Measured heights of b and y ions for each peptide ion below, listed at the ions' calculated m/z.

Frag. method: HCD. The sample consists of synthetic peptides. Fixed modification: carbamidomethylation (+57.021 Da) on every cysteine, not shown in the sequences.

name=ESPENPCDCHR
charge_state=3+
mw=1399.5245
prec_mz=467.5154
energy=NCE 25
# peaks
{175.12, 6} = y1
{217.08, 9} = b2
{236.61, 9} = y3^2
{374.14, 3} = y5^2
{422.66, 100} = y6^2
{472.21, 6} = y3
{479.68, 42} = y7^2
{544.21, 21} = y8^2
{587.24, 9} = y4
{592.73, 100} = y9^2
{636.25, 6} = y10^2
{747.27, 6} = y5
{844.32, 18} = y6
{958.36, 6} = y7

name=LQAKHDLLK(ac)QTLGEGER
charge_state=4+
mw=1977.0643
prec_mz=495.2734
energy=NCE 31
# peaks
{175.12, 7} = y1
{242.15, 9} = b2
{274.13, 1} = y5^2
{313.19, 1} = b3
{330.67, 1} = y6^2
{347.19, 2} = b6^2
{361.18, 23} = y3
{363.89, 2} = b9^3
{403.73, 2} = b7^2
{406.57, 2} = b10^3
{440.25, 9} = b11^3
{460.27, 4} = b8^2
{490.23, 9} = y4
{545.32, 19} = b9^2
{547.25, 100} = y5
{609.35, 9} = b10^2
{659.88, 7} = b11^2
{660.33, 14} = y6
{693.37, 2} = b6
{761.38, 4} = y7
{806.45, 4} = b7
{919.54, 5} = b8
{1089.64, 2} = b9

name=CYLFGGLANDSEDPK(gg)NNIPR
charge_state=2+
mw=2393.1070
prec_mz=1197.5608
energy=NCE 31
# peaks
{175.12, 9} = y1
{272.17, 59} = y2
{324.10, 53} = b2
{385.26, 9} = y3
{437.19, 57} = b3
{499.30, 8} = y4
{584.25, 4} = b4
{613.34, 17} = y5
{698.30, 7} = b6
{811.38, 9} = b7
{882.42, 6} = b8
{952.53, 100} = y7
{979.47, 4} = y17^2
{1067.56, 16} = y8
{1196.60, 6} = y9
{1283.63, 11} = y10
{1398.66, 10} = y11
{1442.59, 4} = b13
{1512.70, 11} = y12
{1583.74, 13} = y13
{1810.87, 3} = y16

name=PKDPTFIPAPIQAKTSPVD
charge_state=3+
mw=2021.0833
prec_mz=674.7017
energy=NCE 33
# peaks
{134.04, 31} = y1
{226.15, 28} = b2
{233.11, 5} = y2
{330.17, 32} = y3
{341.18, 24} = b3
{343.68, 8} = b6^2
{400.22, 9} = b7^2
{417.20, 9} = y4
{438.23, 3} = b4
{448.75, 8} = b8^2
{484.27, 8} = b9^2
{528.29, 88} = y10^2
{532.79, 8} = b10^2
{539.28, 4} = b5
{563.81, 8} = y11^2
{612.34, 27} = y12^2
{646.34, 24} = y6
{653.36, 6} = b12^2
{668.88, 5} = y13^2
{686.35, 50} = b6
{717.38, 45} = y7
{799.43, 100} = b7
{845.44, 53} = y8
{846.97, 8} = b16^2
{895.50, 6} = b17^2
{896.49, 6} = b8
{958.52, 17} = y9
{967.52, 48} = b9
{1055.57, 52} = y10
{1126.61, 6} = y11
{1177.66, 3} = b11
{1223.66, 22} = y12

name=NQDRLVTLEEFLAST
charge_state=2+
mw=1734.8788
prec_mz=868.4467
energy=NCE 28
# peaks
{120.07, 2} = y1
{207.10, 10} = y2
{243.11, 3} = b2
{278.13, 3} = y3
{391.22, 4} = y4
{470.76, 4} = b8^2
{514.24, 2} = b4
{535.29, 25} = b9^2
{538.29, 2} = y5
{599.81, 100} = b10^2
{627.32, 4} = b5
{667.33, 1} = y6
{673.34, 50} = b11^2
{726.39, 27} = b6
{729.88, 15} = b12^2
{765.40, 9} = b13^2
{808.92, 4} = b14^2
{827.44, 11} = b7
{940.52, 18} = b8
{1069.56, 14} = b9
{1198.61, 34} = b10
{1345.67, 26} = b11
{1458.76, 13} = b12
{1529.80, 7} = b13

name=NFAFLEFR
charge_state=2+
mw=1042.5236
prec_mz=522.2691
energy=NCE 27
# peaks
{175.12, 2} = y1
{262.12, 37} = b2
{322.19, 10} = y2
{333.16, 28} = b3
{356.19, 2} = y5^2
{451.23, 11} = y3
{465.25, 2} = y7^2
{480.22, 3} = b4
{564.31, 26} = y4
{711.38, 60} = y5
{782.42, 100} = y6
{929.49, 3} = y7

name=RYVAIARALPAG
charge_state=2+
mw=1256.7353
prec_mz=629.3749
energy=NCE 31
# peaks
{244.13, 100} = y3
{320.17, 8} = b2
{357.21, 5} = y4
{415.75, 25} = b7^2
{428.25, 6} = y5
{451.27, 16} = b8^2
{507.81, 47} = b9^2
{591.86, 18} = b11^2
{603.36, 13} = b5
{655.39, 6} = y7
{674.40, 7} = b6
{768.47, 5} = y8
{839.51, 21} = y9
{938.58, 30} = y10
{1101.64, 58} = y11

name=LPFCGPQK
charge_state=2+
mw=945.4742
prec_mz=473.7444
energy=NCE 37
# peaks
{147.11, 25} = y1
{211.14, 14} = b2
{275.17, 4} = y2
{358.21, 2} = b3
{368.68, 2} = y6^2
{372.22, 40} = y3
{417.20, 58} = y7^2
{429.25, 68} = y4
{518.24, 2} = b4
{575.26, 6} = b5
{589.28, 88} = y5
{736.34, 100} = y6
{833.40, 39} = y7

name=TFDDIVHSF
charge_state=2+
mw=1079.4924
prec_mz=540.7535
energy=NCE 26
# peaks
{166.09, 6} = y1
{249.12, 35} = b2
{253.12, 4} = y2
{364.15, 8} = b3
{390.18, 21} = y3
{458.21, 1} = b8^2
{479.18, 5} = b4
{489.25, 12} = y4
{490.23, 9} = y8^2
{592.26, 2} = b5
{602.33, 8} = y5
{717.36, 15} = y6
{828.39, 2} = b7
{832.38, 100} = y7
{979.45, 8} = y8